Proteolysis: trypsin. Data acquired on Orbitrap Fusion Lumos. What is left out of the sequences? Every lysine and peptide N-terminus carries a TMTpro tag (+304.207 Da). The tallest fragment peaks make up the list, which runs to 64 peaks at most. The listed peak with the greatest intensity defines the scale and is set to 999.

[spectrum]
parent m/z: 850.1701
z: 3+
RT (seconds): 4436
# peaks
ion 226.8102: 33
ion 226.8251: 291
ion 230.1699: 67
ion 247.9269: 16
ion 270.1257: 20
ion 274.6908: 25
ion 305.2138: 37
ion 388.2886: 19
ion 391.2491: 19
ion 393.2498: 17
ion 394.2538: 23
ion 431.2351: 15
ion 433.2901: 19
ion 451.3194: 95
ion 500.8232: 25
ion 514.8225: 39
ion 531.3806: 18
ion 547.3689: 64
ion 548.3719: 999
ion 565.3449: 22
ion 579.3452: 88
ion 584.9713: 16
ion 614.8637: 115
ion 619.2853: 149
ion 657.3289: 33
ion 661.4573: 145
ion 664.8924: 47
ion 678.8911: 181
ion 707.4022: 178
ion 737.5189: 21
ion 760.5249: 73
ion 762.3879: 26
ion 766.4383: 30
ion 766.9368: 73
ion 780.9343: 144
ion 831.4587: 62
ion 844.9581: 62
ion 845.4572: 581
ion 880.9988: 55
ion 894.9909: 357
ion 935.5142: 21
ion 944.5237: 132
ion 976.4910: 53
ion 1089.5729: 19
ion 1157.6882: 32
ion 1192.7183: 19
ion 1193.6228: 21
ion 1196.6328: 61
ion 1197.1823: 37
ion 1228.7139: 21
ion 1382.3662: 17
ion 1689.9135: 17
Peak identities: 451.3194 = y1; 548.3719 = y2; 274.6908 = y2^2; 661.4573 = y3; 760.5249 = y4; 1192.7183 = y8; 737.5189 = b1; 433.2901 = b2^2; 514.8225 = b3^2; 1157.6882 = b4; 579.3452 = b4^2; 1228.7139 = b5; 614.8637 = b5^2; 678.8911 = b6^2; 707.4022 = b7^2; 780.9343 = b8^2; 1689.9135 = b9; 845.4572 = b9^2; 894.9909 = b10^2; 944.5237 = b11^2; 935.5142 = b11-18^2; 305.2138 = intact tag
Sequences that fit:
* KQYEAQGFEVVIPK (near certain, 99%)
Elemental formula: C100[13C]21H193N21[15N]6O31
Monoisotopic mass: 2547.4882 Da
Precursor mass error: +0.1 ppm
Share of listed intensity explained: 70%
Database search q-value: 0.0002
Order not shown by the fragments: none